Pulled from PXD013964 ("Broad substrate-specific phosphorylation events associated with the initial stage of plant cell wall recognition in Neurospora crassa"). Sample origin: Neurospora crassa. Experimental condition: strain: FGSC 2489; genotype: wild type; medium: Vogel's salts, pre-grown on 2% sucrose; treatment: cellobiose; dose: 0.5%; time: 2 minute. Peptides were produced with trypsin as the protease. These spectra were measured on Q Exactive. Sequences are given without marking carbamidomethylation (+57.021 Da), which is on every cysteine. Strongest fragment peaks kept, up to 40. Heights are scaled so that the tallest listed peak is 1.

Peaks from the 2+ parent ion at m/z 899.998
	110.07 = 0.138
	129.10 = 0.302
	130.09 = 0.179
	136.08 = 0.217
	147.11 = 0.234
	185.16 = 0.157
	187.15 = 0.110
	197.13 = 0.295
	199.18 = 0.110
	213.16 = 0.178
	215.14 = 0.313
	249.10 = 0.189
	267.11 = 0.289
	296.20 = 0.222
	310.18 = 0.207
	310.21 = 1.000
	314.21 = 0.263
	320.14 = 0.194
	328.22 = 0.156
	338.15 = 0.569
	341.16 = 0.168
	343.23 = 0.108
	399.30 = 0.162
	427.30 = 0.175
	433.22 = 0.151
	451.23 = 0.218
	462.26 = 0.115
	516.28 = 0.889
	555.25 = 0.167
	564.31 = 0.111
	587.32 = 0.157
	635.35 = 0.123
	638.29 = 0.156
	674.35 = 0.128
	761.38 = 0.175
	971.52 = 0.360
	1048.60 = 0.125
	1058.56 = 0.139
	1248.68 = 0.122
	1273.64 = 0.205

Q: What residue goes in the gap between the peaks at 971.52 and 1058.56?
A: Observed difference: 87.04. Matching residue: serine (S). Residue mass: 87.03.

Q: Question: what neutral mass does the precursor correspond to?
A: The value is 1797.981 Da, the product of (m/z − 1.00728) and 2.

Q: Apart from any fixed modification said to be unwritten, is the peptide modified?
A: No modifications to list.

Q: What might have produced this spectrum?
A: LTLVVTNSPLSSAPNSAK
P(correct): 0.99
Other candidates: nothing close

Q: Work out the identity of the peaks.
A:
129.10 y1-H2O
130.09 y1-NH3
147.11 y1
185.16 internal LV-CO
187.15 a2
197.13 b2-H2O
213.16 internal LV
215.14 b2
296.20 internal TLV-H2O
310.21 b3-H2O
314.21 internal TLV
328.22 b3
399.30 a4
427.30 b4
516.28 y5
587.32 y6
674.35 y7
761.38 y8
971.52 y10
1058.56 y11
1273.64 y13

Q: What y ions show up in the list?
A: y1, y5, y6, y7, y8, y10, y11 and y13.

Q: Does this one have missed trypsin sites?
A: No missed sites.

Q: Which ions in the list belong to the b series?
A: b2, b3 and b4.